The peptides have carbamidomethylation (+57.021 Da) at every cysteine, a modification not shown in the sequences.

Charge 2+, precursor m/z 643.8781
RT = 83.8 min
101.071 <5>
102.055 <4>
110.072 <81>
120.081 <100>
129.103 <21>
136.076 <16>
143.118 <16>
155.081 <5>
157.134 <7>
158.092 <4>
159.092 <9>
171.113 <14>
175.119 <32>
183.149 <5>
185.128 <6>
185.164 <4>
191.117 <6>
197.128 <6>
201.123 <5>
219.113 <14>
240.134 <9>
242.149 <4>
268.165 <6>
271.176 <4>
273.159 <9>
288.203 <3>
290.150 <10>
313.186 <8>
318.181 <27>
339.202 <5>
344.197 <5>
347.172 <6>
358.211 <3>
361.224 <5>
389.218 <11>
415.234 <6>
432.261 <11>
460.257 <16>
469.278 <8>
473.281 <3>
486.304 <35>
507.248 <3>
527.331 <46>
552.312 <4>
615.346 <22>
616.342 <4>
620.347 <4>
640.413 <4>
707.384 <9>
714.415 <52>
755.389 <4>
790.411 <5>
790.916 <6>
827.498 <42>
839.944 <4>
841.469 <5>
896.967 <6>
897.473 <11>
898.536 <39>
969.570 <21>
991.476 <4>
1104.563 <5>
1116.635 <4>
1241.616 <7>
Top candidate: GLFAAIVEPTIR
Estimated probability: 0.99
Modifications: none
Calculated monoisotopic mass: 1285.7394 Da
Precursor mass error: +1.7 ppm
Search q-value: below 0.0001
Protein match: Outer membrane protein beta-barrel domain-containing protein (MXAN_3146, Q1D7M4)
Neutral mass: 1285.742 Da
Order not fixed by the main ion series: G1-L2, P9-T10
Assignments:
imm. E 102.06
imm. F 120.08
a2 143.12
AI-CO internal 157.13
y1-NH3 158.09
b2 171.11
y1 175.12
AI internal 185.13
FA-CO internal 191.12
FA internal 219.11
y2-NH3 271.18
y2 288.20
FAA internal 290.15
b3 318.18
a4 361.22
b4 389.22
a5 432.26
b5 460.26
y4-NH3 469.28
y4 486.30
y5 615.35
y6 714.42
y7 827.50
y8 898.54
y9 969.57
y10 1116.64

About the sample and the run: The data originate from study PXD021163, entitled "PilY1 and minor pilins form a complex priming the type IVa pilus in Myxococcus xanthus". Origin (species): Myxococcus xanthus DK 1622. Sample conditions: strain: DK1622 derivative. Digested with trypsin. Mass spectrometer used: Q Exactive.